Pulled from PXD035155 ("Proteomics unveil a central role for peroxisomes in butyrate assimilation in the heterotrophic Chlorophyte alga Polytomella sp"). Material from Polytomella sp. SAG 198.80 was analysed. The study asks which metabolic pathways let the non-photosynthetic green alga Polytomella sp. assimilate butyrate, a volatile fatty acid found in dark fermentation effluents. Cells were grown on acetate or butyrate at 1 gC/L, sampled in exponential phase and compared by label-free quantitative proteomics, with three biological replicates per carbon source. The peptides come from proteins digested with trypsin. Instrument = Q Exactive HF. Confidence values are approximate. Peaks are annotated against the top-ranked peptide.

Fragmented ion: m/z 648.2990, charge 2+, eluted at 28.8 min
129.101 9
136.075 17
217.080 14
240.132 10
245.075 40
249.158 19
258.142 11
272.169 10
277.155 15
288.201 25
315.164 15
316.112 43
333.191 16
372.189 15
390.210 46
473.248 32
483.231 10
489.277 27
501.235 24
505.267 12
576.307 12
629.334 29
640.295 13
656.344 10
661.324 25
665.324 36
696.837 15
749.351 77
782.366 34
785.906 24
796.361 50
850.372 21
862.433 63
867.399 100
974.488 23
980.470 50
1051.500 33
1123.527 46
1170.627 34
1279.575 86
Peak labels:
665.324	y5
796.361	y6
867.399	y7
245.075	b2
316.112	b3
129.101	y1-H2O
372.189	y3-H2O
850.372	y7-NH3
217.080	a2
Putative IDs:
1. DEALAMFQENK	99%
PTMs: none; Formula: C55H86N14O20S; Monoisotopic mass: 1294.5864 Da; Mass error: -2.2 ppm; Matched intensity: 28%; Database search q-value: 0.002